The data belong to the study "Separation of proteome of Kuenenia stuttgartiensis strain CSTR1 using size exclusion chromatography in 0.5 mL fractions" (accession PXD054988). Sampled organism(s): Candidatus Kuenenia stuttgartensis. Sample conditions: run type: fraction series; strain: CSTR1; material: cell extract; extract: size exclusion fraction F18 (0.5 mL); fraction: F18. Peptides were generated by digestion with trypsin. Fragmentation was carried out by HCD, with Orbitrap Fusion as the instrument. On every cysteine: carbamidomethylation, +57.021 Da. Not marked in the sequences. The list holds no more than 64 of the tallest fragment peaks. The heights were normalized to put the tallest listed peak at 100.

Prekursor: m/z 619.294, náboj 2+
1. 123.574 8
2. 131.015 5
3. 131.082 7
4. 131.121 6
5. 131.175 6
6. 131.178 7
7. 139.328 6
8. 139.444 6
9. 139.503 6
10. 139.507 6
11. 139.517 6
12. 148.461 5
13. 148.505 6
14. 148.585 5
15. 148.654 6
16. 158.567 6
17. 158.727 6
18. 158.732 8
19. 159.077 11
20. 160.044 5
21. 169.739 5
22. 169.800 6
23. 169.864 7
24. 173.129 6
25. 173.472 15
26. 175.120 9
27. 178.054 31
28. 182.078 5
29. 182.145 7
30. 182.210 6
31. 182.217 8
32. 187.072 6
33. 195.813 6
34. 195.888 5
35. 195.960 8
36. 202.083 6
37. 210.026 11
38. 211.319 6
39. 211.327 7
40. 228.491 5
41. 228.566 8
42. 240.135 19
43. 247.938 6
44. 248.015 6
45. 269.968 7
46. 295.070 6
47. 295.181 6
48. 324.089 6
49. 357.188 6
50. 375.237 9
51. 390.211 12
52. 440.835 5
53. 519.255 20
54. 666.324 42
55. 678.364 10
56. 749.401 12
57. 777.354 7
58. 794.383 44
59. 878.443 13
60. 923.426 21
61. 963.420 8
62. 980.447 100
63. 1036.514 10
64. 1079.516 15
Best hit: GTVGEQFENTR
Assignment confidence: 0.99
Formula: C51H80N16O20 | Explained intensity: 47% | Cleavages seen: 8 of 10 | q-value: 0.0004 | Protein's organism: Kuenenia stuttgartiensis | Precursor neutral mass: 1236.573 Da
Identified fragments:
131.082 a2
159.077 b2
175.120 y1
187.072 GE internal
240.135 b3-H2O
390.211 y3
519.255 y4
666.324 y5
777.354 y6-NH3
794.383 y6
923.426 y7
963.420 y8-NH3
980.447 y8
1079.516 y9